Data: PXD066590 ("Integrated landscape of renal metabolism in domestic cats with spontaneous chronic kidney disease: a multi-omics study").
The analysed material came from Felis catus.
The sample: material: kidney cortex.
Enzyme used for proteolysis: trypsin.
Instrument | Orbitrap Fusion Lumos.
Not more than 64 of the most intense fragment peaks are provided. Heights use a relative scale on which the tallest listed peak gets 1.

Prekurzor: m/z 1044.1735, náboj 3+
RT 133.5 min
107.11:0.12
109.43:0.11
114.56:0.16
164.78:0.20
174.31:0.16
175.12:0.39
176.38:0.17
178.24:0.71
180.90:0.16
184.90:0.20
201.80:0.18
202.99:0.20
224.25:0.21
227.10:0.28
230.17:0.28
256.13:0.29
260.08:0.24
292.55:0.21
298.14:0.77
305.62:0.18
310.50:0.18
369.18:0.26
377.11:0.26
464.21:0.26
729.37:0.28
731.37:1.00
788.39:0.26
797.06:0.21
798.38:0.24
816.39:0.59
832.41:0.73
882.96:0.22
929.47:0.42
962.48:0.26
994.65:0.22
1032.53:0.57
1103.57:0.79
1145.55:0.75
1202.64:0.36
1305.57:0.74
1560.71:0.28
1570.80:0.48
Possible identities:
#1 [TMT6plex]-SPDEASLSEC[Carbamidomethyl]PGTPEAAVASLTPGISSDR [probable, 90%]
Mods: a TMT 6/10/11-plex tag on the N-terminus and carbamidomethylation on C10
Chemical formula: C127[13C]4H213N34[15N]O51S
Theoretical neutral mass: 3129.4975 Da
Precursor mass error: +0.4 ppm
Bond coverage: 13 of 28
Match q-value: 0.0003
From protein: Cordon-bleu ubiquitin-like domain-containing protein (COBLL1, A0ABI7ZK83)
Location: 516-544
Neutral mass: 3129.499 Da
Assigned peaks: y7 at 731.37 | y11 at 1103.57 | int. PEA at 298.14 | b9 at 1145.55 | b10 at 1305.57 | y8 at 832.41 | b6 at 816.39 | y10 at 1032.53 | y16 at 1570.80 | b7 at 929.47 | y1 at 175.12 | y12 at 1202.64 | int. PGT at 256.13 | b13 at 1560.71 | tag ion at 230.17 | int. PE at 227.10 | b5 at 729.37 | int. SEC[Carbamidomethyl] at 377.11 | y4 at 464.21 | int. PEAA at 369.18 | b6-H2O at 798.38